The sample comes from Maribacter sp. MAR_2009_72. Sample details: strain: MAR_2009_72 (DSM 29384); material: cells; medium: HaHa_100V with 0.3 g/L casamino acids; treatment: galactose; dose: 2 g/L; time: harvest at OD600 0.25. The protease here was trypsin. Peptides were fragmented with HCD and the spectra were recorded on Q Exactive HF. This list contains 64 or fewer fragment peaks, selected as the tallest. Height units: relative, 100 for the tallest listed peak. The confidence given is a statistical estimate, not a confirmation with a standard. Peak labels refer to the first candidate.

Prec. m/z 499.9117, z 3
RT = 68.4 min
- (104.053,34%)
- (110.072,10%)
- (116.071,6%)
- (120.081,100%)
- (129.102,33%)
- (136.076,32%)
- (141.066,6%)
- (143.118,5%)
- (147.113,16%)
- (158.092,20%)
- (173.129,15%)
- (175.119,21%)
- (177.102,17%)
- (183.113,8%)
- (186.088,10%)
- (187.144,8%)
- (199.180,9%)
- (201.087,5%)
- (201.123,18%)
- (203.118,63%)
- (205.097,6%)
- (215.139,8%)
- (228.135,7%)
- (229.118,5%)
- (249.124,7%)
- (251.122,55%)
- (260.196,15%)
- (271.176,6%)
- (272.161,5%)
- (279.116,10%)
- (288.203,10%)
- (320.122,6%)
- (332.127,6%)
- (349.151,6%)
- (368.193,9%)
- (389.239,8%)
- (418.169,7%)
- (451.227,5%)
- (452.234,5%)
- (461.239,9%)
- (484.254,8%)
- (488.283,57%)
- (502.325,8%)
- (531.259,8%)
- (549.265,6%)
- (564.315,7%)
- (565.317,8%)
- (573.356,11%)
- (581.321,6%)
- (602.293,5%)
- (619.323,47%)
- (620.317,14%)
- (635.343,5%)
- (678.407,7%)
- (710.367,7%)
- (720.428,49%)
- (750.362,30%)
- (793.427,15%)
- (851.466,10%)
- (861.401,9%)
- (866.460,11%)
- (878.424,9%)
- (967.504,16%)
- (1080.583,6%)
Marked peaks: 175.119 -> y1 +R, 288.203 -> y2 +L, 488.283 -> y4 +GE[+14.0157], 619.323 -> y5 +M, 750.362 -> y6 +M, 878.424 -> y7 +Q, 186.088 -> b2 +NA, 349.151 -> b3 +Y, 549.265 -> b5 +SL, 271.176 -> y2-NH3, 332.127 -> b3-NH3, 418.169 -> b4-H2O, 531.259 -> b5-H2O, 602.293 -> b6-H2O, 158.092 -> a2, 272.161 -> int. SLA, 104.053 -> M immonium, 136.076 -> Y immonium
Proposed peptide: NAYSLAQMMGE[+14.0157]LR, probability 90%
Error: +1.1 ppm | Bond coverage: 9 of 12 | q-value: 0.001 | Residues whose order the peaks leave open: N1-A2, S4-L5, G10-E11